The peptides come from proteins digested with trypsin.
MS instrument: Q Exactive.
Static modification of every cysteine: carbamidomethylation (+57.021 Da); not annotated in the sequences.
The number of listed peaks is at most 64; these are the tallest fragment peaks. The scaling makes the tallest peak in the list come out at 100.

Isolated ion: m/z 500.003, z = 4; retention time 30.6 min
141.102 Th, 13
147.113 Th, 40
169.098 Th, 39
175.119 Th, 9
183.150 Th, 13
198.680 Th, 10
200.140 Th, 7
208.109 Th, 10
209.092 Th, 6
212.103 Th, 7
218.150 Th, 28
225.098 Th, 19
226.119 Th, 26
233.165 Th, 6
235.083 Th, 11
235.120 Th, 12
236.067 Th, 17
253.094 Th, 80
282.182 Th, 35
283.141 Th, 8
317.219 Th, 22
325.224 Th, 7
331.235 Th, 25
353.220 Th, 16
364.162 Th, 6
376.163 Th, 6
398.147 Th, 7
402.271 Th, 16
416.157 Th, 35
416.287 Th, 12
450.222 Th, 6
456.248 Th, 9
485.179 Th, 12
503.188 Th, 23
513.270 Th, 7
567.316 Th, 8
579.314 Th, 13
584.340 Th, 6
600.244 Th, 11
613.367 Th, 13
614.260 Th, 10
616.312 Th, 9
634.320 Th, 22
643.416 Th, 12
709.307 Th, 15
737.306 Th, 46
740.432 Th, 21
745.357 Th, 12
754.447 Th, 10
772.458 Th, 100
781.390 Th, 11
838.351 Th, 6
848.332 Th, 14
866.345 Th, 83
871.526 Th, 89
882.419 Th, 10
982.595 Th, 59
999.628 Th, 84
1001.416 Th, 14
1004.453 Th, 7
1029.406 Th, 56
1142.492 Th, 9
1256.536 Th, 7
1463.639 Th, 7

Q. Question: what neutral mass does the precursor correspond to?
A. Using (m/z − 1.00728) × 4, the mass is 1995.983 Da.

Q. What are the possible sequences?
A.
1. N(+0.98)HYSPHEYLNKNPALAK | almost certain

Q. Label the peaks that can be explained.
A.
- b7, 866.345
- b2, 253.094
- b8, 1029.406
- b6, 737.306
- y1, 147.113
- int PA, 169.098
- b3, 416.157
- int PAL, 282.182
- y2, 218.150
- y3, 331.235
- b4, 503.188
- a2, 225.098
- b2-NH3, 236.067
- y4, 402.271
- int PALA, 353.220
- a6, 709.307
- b7-H2O, 848.332
- a8, 1001.416
- y6, 613.367
- int PA-CO, 141.102
- b4-H2O, 485.179
- int PH, 235.120
- b5, 600.244
- b2-H2O, 235.083
- b9, 1142.492
- int NPA, 283.141
- b10, 1256.536
- y2-H2O, 200.140
- int NP, 212.103
- b3-H2O, 398.147
- a7, 838.351
- int PHE, 364.162

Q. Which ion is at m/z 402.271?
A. m/z 402.271 is due to y4, that is, the last 4 residues (ALAK), charge 1+.

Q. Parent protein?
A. Alpha-1,4 glucan phosphorylase (glgP, A0A0B7H314, Treponema phagedenis), residues 702 to 718.

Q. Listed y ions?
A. y1, y2, y3, y4 and y6.